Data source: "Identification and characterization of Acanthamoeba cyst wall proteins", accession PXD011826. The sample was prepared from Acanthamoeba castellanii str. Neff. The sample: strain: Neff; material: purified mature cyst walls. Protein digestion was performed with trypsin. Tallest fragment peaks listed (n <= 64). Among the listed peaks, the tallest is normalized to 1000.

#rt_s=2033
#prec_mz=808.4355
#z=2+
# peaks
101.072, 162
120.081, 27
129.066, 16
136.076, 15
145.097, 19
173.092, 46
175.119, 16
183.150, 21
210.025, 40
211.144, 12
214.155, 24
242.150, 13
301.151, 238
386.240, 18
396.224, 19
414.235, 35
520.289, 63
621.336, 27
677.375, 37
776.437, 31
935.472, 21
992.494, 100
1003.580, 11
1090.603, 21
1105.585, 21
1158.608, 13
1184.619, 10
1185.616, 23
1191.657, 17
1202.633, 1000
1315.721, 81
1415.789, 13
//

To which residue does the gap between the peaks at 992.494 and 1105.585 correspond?
The difference is 113.091, which corresponds to leucine or isoleucine (L/I), residue mass 113.084.

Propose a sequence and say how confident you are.
TAQIPIGQWTPFTR
Est. probability: 99%

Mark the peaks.
y1 175.119, y4 520.289, y5 621.336, y7 935.472, y8 992.494, y9 1105.585, y10 1202.633, y11 1315.721, b2 173.092, b3 301.151, b4 414.235, y10-H2O 1184.619, y10-NH3 1185.616, b4-H2O 396.224, a2 145.097, a4 386.240, internal IP-CO 183.150, internal IP 211.144, internal QI-CO 214.155, internal QI 242.150, imm Q 101.072, imm F 120.081

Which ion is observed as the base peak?
m/z 1202.633 is due to y10, that is, the last 10 residues (PIGQWTPFTR), charge 1+.

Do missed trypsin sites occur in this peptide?
There are none.

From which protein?
C2 domain containing protein (ACA1_071990, L8HED5), residues 92 to 105.

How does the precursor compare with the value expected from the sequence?
The computed m/z is 808.4332; the error is therefore +2.9 ppm.